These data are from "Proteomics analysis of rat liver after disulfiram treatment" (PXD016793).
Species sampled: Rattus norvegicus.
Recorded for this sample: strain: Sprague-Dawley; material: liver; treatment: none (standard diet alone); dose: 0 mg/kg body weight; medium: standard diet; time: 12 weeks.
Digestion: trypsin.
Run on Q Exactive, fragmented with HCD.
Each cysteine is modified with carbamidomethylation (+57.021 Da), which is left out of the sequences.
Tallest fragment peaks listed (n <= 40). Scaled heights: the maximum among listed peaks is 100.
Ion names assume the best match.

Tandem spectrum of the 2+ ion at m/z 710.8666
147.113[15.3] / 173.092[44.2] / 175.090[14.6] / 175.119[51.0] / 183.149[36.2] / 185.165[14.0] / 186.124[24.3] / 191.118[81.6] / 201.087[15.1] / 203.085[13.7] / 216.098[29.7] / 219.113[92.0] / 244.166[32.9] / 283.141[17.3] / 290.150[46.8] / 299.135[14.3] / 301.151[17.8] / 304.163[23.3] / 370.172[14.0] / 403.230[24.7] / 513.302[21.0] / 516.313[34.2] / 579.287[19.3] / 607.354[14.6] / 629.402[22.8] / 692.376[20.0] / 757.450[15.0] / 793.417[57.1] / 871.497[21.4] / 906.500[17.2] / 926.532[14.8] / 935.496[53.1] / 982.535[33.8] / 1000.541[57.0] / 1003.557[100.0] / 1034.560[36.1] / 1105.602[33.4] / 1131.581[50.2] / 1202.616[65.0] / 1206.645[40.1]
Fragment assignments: y1+ 175.119 | y2+ 304.163 | y3+ 403.230 | y4+ 516.313 | y5+ 629.402 | y6+ 757.450 | y7+ 871.497 | y8+ 1000.541 | y9+ 1131.581 | y10+ 1202.616 | b2+ 219.113 | b3+ 290.150 | y8-H2O+ 982.535 | a2+ 191.118 | internal-AM-CO 175.090 | internal-AM 203.085
Candidates:
  AFAMT[+27.9949]NQILVER [90%]
PTMs: formylation on T5 | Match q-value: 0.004 | Organism: Rattus norvegicus | Precursor neutral mass: 1419.719 Da | Residues whose order the peaks leave open: A1-F2